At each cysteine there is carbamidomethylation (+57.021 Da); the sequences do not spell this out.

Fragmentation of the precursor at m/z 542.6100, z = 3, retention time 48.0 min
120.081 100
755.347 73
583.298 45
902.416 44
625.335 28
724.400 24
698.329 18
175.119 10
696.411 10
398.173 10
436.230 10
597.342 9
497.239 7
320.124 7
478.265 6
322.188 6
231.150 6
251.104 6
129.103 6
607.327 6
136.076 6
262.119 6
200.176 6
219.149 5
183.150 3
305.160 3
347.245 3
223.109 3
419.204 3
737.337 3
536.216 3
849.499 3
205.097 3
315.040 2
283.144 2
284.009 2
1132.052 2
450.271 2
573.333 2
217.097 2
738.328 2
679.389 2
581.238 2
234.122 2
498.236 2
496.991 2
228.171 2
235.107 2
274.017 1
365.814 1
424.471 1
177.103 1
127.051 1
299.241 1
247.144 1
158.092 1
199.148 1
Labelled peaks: {"y(1)": 175.119, "y(2)": 322.188, "y(3)": 436.230, "y(4)": 583.298, "y(5)": 698.329, "y(6)": 755.347, "y(7)": 902.416, "b(2)": 228.171, "b(4)": 478.265, "b(5)": 625.335, "b(6)": 724.400, "y(1)-NH3": 158.092, "y(2)-NH3": 305.160, "y(3)-NH3": 419.204, "y(6)-H2O": 737.337, "b(5)-H2O": 607.327, "a(2)": 200.176, "a(4)": 450.271, "a(5)": 597.342, "a(6)": 696.411, "internal FG-CO": 177.103, "internal FG": 205.097, "internal FV-CO": 219.149, "internal SY-CO": 223.109, "internal FN-CO": 234.122, "internal FV": 247.144, "internal SY": 251.104, "internal FN": 262.119, "internal FGD": 320.124, "internal SYF": 398.173, "internal VSYF": 497.239, "immonium F": 120.081, "immonium Y": 136.076}
Assignment: KVSYFVFGDFNFR (0.99)
Monoisotopic mass: 1624.8038 Da
Error: +2.7 ppm
Share of listed intensity explained: 90%
Protein: Inositol polyphosphate-5-phosphatase A (INPP5A, Q14642)
Species: Homo sapiens

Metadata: The specimen is from Homo sapiens. Ion dissociation was performed by HCD.